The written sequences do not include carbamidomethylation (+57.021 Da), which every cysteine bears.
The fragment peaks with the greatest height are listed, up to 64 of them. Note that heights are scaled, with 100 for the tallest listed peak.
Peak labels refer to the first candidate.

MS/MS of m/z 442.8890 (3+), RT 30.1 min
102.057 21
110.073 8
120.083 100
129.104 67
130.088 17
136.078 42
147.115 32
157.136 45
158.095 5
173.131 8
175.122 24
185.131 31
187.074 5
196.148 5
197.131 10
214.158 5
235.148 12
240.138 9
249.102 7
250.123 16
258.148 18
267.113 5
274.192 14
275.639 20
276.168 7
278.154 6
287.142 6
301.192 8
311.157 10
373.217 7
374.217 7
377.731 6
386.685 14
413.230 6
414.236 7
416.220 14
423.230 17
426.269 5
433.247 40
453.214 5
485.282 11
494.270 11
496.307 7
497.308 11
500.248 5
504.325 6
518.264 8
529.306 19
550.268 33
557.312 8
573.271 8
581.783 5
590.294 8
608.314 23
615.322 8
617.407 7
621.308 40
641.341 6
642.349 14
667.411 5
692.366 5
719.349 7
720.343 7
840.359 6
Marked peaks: {"immonium E": 102.057, "immonium F": 120.083, "y1-H2O": 129.104, "y1-NH3": 130.088, "y1": 147.115, "y2-H2O": 258.148, "b5-NH3++": 287.142, "y3": 423.230, "y8-NH3++": 453.214, "y4": 494.270, "b5-NH3": 573.271, "y10-NH3++": 581.783, "b5": 590.294, "y5": 608.314, "b6": 719.349}
Best match: FKEQGENAFEK (confidence 99%)
Mods: none
Mass error: +15.0 ppm
Intensity explained: 36%
Cleavages seen: 5 of 10
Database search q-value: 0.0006
From protein: 3'-5' exonuclease DinG (dinG, A0A1D2LZY0)
Position in protein: 844-854
Observed mass: 1325.645 Da
Order not fixed by the main ion series: F1-G5, F9-E10

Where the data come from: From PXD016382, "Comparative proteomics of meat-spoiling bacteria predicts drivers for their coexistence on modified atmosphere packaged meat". Conditions of this sample: material: bacterial cells; medium: meat simulation medium; time: exponential growth phase. Digestion enzyme: trypsin. The instrument in this experiment was Q Exactive HF-X; ions were fragmented by HCD.